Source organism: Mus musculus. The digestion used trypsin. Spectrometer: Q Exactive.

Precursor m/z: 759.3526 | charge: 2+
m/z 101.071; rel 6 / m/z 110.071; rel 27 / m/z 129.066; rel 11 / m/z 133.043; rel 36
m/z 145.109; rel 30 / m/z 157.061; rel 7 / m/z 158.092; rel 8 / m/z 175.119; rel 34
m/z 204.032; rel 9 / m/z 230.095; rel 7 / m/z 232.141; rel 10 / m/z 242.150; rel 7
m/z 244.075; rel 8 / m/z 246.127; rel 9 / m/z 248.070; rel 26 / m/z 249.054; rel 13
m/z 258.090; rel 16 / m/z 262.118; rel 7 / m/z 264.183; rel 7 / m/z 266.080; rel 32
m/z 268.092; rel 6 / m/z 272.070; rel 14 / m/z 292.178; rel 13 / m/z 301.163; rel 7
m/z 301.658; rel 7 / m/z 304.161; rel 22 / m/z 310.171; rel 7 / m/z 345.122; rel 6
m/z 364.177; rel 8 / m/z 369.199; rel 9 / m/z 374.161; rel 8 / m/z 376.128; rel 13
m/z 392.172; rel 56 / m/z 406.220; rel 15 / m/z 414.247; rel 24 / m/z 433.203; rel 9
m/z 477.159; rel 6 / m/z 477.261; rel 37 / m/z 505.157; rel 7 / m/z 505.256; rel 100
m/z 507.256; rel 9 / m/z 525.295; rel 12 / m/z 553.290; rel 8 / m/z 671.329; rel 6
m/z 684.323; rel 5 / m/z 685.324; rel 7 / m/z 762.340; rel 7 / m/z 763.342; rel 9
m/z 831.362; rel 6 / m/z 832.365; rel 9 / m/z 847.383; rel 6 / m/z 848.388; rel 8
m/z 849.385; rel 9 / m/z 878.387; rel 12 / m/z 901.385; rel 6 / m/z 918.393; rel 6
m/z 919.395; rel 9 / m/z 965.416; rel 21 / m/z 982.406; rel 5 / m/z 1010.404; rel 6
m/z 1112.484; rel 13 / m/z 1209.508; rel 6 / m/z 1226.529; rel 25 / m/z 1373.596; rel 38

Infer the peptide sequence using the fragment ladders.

Precursor record: m/z 759.3526 | charge 2+ | neutral mass 1516.691 Da.

For the y series, read from the C-terminus and start from water plus a proton (19.018):
y1 175.119: +156.101 = R
y2 304.161: +129.042 = E
y3 433.203: +129.042 = E
y 878.387: +445.184 = unidentified residues
y 965.416: +87.029 = S
y 1112.484: +147.068 = F
y 1226.529: +114.045 = N
Last y -> MH+ (whole peptide): 291.17 = F with the terminal +144.10

Take a proton (1.007) as the start and read the b series from the N-terminus:
b1 292.178: +291.171 = F with the terminal +144.10
b2 406.220: +114.042 = N
b3 553.290: +147.070 = F

From these steps alone: [iTRAQ4plex]-FNFS[445.184 Da]EER.

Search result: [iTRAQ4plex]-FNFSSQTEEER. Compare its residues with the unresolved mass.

Gap 445.184 -> SQTE (445.181)
Peptide mass: 1516.692 Da (calculated).

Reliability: confident
Fragment annotation:
101.071 Q immonium
145.109 whole tag
158.092 y1-NH3
175.119 y1
264.183 a1
292.178 b1
304.161 y2
406.220 b2
433.203 y3
525.295 a3
553.290 b3
878.387 y7
965.416 y8
1112.484 y9
1209.508 y10-NH3
1226.529 y10